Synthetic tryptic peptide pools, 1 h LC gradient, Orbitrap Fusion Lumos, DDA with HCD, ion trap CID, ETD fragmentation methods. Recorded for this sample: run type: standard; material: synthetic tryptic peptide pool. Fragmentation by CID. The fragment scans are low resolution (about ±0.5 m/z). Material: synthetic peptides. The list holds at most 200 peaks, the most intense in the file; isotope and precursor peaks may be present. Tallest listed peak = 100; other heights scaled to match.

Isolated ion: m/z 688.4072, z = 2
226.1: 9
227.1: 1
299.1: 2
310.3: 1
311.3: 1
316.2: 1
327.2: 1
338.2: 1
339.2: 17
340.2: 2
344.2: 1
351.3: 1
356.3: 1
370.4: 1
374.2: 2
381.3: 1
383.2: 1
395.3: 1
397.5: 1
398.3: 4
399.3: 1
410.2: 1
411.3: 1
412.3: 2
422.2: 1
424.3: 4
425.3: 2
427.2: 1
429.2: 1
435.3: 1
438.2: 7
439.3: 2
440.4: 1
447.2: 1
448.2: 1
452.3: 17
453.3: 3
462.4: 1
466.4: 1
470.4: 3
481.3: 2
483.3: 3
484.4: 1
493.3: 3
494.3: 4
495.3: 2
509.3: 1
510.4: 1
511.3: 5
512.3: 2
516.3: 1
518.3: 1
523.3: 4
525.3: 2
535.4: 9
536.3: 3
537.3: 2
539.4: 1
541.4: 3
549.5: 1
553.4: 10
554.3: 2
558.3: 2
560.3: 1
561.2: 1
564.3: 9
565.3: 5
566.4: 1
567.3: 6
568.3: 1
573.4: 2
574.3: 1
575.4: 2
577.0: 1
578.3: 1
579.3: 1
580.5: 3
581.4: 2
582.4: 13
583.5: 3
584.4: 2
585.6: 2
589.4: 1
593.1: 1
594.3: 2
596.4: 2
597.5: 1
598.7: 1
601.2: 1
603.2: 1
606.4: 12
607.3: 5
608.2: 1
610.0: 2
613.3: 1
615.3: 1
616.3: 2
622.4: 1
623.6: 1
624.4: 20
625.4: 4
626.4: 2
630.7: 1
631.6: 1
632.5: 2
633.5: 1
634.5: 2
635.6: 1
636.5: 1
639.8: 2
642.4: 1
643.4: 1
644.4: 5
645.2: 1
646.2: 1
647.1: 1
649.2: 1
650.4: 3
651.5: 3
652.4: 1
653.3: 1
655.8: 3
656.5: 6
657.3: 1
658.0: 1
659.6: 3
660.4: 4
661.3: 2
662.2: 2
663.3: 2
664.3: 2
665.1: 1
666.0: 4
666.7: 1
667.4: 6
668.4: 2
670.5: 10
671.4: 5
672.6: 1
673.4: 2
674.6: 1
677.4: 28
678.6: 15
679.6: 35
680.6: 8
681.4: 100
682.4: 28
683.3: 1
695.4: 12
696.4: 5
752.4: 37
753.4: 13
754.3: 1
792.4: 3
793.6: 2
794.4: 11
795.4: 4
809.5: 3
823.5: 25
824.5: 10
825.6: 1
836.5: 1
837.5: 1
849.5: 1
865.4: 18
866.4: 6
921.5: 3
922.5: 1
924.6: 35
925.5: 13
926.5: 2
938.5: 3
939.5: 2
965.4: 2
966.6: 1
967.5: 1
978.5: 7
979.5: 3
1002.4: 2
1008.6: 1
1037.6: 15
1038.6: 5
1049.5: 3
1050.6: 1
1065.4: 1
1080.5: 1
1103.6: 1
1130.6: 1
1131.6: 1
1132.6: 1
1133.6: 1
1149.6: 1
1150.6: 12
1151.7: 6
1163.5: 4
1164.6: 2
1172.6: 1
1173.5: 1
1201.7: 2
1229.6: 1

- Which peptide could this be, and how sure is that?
  PQLLTAAPPLQAR, probability 0.99

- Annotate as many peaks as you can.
  b2 (226.1) | b3 (339.2) | y8 2+ (412.3) | a4 (424.3) | b4 (452.3) | b4 M+1 (453.3) | b5-H2O (535.4) | b5 (553.4) | b5 M+1 (554.3) | y5 (584.4) | b6-H2O (606.4) | b6 (624.4) | b6 M+1 (625.4) | a7 (667.4) | b7-H2O (677.4) | b7-H2O M+1 (678.6) | parent-H2O 2+ (679.6) | y6 (681.4) | y6 M+1 (682.4) | b7 (695.4) | b7 M+1 (696.4) | y7 (752.4) | y7 M+1 (753.4) | b8 (792.4) | b8 M+1 (793.6) | y8 (823.5) | y8 M+1 (824.5) | y9 (924.6) | y9 M+1 (925.5) | y10 (1037.6) | y10 M+1 (1038.6) | y11 (1150.6) | y11 M+1 (1151.7)